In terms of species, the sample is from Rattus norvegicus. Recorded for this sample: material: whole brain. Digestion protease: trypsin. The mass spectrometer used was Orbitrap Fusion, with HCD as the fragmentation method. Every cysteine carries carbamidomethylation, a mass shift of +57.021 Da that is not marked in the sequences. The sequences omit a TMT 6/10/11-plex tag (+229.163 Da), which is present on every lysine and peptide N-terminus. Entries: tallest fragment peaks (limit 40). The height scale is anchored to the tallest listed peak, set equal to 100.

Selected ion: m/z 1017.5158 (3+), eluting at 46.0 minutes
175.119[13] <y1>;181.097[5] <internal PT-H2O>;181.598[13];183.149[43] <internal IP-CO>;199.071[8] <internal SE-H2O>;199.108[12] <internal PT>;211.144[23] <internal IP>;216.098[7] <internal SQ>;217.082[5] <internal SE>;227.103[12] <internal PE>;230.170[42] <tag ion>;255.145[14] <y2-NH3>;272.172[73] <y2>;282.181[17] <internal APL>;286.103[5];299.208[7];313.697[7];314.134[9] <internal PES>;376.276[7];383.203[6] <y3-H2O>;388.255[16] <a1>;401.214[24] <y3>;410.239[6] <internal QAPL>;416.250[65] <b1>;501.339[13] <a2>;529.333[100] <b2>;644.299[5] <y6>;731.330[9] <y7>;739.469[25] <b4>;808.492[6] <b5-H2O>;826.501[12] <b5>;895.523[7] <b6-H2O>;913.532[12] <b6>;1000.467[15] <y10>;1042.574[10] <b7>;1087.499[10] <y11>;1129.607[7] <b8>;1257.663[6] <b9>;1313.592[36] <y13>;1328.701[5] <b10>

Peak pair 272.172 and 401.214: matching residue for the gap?
The difference is 129.042, which corresponds to glutamate (E), residue mass 129.043.

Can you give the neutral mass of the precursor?
3049.526 Da [(m/z − 1.00728) × 3].

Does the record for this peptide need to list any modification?
None.

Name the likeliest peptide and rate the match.
WIPLSSESQAPLAQPESPTASAGDEPR [99%]